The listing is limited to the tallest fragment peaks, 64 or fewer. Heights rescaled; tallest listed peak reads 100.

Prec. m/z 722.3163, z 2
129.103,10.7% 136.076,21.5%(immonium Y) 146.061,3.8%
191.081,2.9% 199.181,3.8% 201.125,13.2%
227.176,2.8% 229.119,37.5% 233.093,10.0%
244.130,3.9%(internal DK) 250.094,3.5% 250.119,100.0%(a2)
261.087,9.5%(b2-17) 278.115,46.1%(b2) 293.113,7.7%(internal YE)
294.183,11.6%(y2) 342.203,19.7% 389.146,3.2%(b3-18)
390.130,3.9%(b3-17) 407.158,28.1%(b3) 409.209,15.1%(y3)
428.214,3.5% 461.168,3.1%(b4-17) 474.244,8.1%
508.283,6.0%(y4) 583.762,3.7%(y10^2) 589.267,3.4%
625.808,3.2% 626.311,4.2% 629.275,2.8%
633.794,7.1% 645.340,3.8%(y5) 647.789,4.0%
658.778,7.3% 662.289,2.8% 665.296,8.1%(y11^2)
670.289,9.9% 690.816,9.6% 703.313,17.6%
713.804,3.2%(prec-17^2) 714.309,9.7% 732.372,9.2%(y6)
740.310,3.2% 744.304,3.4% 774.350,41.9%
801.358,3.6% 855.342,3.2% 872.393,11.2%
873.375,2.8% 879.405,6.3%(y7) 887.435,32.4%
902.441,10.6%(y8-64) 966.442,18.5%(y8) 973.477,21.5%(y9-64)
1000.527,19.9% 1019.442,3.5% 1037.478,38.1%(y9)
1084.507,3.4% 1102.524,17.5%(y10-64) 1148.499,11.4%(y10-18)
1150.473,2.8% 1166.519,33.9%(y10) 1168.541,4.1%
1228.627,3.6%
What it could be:
1. NYEASM[Oxidation]SHVDKF (0.99)
Precursor error: +3.1 ppm; Protein's organism: Homo sapiens; Precursor neutral mass: 1442.618 Da

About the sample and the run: Sampled organism(s): Homo sapiens. The spectra were recorded with HCD fragmentation.